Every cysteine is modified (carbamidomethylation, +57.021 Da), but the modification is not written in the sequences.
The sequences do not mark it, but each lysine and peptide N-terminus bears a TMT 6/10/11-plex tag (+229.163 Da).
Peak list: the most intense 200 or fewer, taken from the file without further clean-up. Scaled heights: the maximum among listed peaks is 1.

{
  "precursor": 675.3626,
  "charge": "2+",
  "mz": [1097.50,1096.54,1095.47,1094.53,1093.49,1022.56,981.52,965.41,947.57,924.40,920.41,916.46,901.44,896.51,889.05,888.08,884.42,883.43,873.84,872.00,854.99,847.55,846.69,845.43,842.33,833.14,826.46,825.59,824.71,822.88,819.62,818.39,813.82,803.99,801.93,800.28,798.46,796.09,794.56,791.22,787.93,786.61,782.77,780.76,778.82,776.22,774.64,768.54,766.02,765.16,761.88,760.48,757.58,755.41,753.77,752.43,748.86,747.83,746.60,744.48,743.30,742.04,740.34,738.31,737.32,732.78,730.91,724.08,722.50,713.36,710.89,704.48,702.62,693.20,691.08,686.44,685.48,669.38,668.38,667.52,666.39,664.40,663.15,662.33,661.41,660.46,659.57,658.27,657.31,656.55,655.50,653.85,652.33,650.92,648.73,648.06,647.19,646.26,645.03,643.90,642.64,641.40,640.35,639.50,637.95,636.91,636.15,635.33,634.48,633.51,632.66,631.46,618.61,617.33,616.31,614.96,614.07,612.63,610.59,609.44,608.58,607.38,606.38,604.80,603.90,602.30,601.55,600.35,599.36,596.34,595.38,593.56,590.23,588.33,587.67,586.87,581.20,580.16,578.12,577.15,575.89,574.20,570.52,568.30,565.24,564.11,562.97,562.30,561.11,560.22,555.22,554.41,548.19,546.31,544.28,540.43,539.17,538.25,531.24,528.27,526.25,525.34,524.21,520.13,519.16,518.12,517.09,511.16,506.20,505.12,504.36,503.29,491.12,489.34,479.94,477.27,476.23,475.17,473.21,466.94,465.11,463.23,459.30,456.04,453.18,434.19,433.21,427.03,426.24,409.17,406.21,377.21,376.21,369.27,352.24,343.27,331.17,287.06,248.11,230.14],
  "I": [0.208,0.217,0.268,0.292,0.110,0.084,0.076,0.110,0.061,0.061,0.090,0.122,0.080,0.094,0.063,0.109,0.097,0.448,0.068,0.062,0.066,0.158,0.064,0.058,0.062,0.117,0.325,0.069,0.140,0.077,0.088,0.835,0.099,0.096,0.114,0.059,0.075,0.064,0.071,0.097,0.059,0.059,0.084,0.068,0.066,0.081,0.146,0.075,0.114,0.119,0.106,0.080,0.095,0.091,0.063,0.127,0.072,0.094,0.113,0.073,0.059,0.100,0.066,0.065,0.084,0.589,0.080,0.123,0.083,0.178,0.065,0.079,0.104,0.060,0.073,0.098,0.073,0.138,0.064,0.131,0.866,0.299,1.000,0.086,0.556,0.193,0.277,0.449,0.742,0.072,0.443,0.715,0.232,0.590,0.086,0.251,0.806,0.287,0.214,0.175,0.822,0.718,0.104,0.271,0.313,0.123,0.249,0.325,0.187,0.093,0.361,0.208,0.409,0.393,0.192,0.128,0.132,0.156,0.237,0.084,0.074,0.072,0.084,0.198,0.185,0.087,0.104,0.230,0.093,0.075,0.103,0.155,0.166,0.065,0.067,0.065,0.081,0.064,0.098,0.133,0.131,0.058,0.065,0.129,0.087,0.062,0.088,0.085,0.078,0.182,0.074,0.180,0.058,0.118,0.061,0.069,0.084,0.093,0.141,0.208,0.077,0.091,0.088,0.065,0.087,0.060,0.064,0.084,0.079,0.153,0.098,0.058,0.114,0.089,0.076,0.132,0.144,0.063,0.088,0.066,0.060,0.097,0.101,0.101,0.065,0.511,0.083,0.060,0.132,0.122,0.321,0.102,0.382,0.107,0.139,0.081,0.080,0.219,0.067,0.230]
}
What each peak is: y3 +PPR = 369.27, y4 +G = 426.24, y6 +IL = 652.33, y8 +PS[+79.9663] = 916.46, b1 +G = 287.06, b2 +F = 434.19, b3 +P = 531.24, b6 +S[+79.9663]IL = 924.40, b7 +G = 981.52, y8-H3PO4 = 818.39, b4-H3PO4 = 600.35, b5-H3PO4 = 713.36, b6-H3PO4 = 826.46, b7-H3PO4 = 883.43, a2 = 406.21, a3 = 503.29, prec-H2O^2 = 666.39, b7-H3PO4 iso1 = 884.42
Sequences that fit:
- GFPS[+79.9663]ILGPPR, very strong, 99%
Mass error: -0.1 ppm
Explained intensity: 15%
Cleavages seen: 6 of 9
Source protein: Rho guanine nucleotide exchange factor 12 (ARHGEF12, Q9NZN5)

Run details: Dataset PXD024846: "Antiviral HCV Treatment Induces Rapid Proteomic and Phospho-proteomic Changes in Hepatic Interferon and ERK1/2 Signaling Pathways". Species: Homo sapiens. The sample: material: liver biopsy; clinical group: chronic hepatitis C virus infection; treatment: before and after direct-acting antiviral therapy mixed in TMT plex. Spectra were acquired on Orbitrap Fusion. Fragment tolerance: 0.5 m/z.